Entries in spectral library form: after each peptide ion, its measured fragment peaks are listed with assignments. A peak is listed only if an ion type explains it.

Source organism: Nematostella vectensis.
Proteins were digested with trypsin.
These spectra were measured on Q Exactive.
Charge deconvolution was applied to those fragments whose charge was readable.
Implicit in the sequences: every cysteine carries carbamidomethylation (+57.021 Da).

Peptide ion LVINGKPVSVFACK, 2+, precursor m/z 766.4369
120.081 6 = immonium F
129.102 29 = y1-H2O
130.087 5 = y1-NH3
133.043 6 = immonium C(cam)
147.113 9 = y1
185.165 33 = a2
186.124 11 = internal GK
200.140 4 = internal IN-CO
213.160 42 = b2
228.135 8 = internal IN
285.157 6 = internal ING
289.133 4 = y2-H2O
300.167 10 = internal NGK
307.143 22 = y2
326.244 7 = b3
378.177 10 = y3
440.286 4 = b4
525.251 19 = y4
603.815 9 = y11++
608.381 4 = b6-NH3
711.344 7 = y6
757.925 6 = prec-NH3++
907.468 100 = y8
1035.573 4 = y9
1092.594 16 = y10
1206.626 17 = y11
1319.712 51 = y12
1531.866 84 = prec
Reliability: confident, 99%